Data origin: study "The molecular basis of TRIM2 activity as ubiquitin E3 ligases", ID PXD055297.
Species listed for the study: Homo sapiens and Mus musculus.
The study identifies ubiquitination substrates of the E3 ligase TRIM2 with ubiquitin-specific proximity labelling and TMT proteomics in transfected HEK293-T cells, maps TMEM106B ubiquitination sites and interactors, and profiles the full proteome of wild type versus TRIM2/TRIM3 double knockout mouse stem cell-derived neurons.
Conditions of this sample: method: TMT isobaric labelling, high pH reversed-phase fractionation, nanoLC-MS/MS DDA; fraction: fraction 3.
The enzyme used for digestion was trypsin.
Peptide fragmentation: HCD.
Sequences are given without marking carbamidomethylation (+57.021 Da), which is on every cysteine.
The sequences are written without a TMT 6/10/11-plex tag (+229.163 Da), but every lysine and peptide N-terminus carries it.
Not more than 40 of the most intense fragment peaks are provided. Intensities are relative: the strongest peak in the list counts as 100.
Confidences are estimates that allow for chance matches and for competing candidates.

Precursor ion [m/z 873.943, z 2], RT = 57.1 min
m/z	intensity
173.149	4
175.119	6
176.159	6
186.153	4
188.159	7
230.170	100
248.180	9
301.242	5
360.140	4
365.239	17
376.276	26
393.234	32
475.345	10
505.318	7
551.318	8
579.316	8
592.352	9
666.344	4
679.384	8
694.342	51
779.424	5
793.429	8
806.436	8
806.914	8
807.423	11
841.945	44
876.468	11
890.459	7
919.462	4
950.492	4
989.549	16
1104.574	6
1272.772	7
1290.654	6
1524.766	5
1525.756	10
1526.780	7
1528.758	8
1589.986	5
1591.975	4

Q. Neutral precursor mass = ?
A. 1745.871 Da, obtained as 2 × (m/z − 1.00728).

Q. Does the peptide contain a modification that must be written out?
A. The answer is yes: oxidation on M5.

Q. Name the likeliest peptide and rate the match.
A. YWDLM[Oxidation]NSSEK
ID confidence: 99%
Next best: -

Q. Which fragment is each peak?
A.
whole tag	230.170
a1+	365.239
y1+	376.276
b1+	393.234
y2+	505.318
a2+	551.318
b2+	579.316
y3+	592.352
a3+	666.344
y4+	679.384
b3+	694.342
y5+	793.429
b4+	807.423
precursor-CH4SO++	841.945
y6-CH4SO+	876.468
b5-CH4SO+	890.459
y7-CH4SO+	989.549
y8-CH4SO+	1104.574
y9-CH4SO+	1290.654

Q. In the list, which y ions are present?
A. y1, y2, y3, y4 and y5.

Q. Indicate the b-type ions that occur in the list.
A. b1, b2, b3 and b4.